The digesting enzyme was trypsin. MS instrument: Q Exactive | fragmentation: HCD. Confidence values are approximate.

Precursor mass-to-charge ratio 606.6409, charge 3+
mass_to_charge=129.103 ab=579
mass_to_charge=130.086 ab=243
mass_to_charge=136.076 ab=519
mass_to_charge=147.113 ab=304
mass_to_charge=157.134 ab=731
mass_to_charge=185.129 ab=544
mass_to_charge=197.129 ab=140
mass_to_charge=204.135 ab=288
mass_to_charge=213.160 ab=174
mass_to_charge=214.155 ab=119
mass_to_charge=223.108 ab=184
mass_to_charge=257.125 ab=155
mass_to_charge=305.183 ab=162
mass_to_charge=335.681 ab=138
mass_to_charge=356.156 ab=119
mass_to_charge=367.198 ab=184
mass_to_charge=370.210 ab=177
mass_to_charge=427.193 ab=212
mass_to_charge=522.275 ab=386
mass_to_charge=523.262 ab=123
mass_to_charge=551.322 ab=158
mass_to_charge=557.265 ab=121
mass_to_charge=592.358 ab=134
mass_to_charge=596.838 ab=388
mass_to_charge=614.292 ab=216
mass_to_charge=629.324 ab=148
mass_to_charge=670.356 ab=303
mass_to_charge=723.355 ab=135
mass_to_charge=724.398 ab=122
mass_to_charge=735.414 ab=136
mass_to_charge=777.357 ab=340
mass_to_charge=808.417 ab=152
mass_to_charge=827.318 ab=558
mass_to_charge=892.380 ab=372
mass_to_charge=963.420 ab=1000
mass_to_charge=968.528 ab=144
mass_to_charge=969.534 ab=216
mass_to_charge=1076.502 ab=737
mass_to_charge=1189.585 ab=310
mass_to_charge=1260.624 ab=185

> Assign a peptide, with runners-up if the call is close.
IASTGGAALIADYGHDGTK - confident

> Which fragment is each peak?
147.113: y1 | 305.183: y3 | 557.265: y5 | 614.292: y6 | 777.357: y7 | 892.380: y8 | 963.420: y9 | 1076.502: y10 | 1189.585: y11 | 1260.624: y12 | 723.355: y15++ | 185.129: b2 | 629.324: b8 | 129.103: y1-H2O | 130.086: y1-NH3 | 724.398: b9-H2O | 157.134: a2 | 257.125: internal GGAA | 136.076: immonium Y

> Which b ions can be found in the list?
b2 and b8.

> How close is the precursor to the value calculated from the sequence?
That is an error of +2.9 ppm, since the calculated m/z is 606.6391.

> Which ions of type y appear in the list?
y1, y3, y5, y6, y7, y8, y9, y10, y11, y12 and y15.

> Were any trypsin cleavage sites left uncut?
Zero.